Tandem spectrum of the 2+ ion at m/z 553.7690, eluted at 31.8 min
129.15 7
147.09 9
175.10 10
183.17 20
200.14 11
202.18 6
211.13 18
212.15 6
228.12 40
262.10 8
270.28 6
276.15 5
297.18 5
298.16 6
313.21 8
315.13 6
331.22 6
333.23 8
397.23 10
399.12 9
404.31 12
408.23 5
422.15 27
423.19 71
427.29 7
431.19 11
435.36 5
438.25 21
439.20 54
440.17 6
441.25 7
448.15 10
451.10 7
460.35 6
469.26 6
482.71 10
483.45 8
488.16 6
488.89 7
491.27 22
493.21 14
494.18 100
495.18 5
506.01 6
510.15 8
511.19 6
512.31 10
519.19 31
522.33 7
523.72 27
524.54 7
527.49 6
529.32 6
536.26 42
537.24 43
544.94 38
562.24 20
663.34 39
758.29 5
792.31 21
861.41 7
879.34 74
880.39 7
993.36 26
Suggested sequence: LNSETASAADK (confidence 99%)
Modified residues: none; Intensity explained: 37%; Bond coverage: 10 of 10; Order not fixed by the main ion series: none
Peaks accounted for: 147.09: y1; 262.10: y2; 333.23: y3; 404.31: y4; 491.27: y5; 562.24: y6; 663.34: y7; 792.31: y8; 879.34: y9; 993.36: y10; 228.12: b2; 129.15: y1-18; 861.41: y9-18; 431.19: y9-18^2; 211.13: b2-17; 297.18: b3-18; 298.16: b3-17; 427.29: b4-17; 200.14: a2; 544.94: p-18^2; 880.39: y9 isotope

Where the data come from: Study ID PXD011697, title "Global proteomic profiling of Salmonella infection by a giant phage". Sample source (organism): Salmonella phage SPN3US. Recorded for this sample: material: cells; medium: M9CA medium with glucose. enzyme=trypsin. Instrument for these spectra: Orbitrap Fusion Lumos. Fragment m/z values are accurate only to about 0.5.